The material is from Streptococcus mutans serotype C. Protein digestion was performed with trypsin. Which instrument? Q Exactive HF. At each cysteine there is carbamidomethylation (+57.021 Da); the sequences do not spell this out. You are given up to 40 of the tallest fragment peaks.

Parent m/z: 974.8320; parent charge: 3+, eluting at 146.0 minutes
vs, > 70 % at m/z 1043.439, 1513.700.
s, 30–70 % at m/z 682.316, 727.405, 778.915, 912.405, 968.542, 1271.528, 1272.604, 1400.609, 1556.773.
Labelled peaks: y5 (682.316), b7 (727.405), y7 (912.405), b9 (968.542), y8 (1043.439), y11 (1400.609), y12 (1513.700)
Ranked matches:
  TRGILGELQLSQIIEDIMTESQYER, probability 90%
Modified residues: none
Mass error: -2.1 ppm
Backbone bonds with an ion: 7 of 24
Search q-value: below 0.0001
From protein: DNA recombination protein RmuC (rmuC, A0AAX1K0M4)
Location: 178-202
Organism: Streptococcus mutans
Measured neutral mass: 2921.474 Da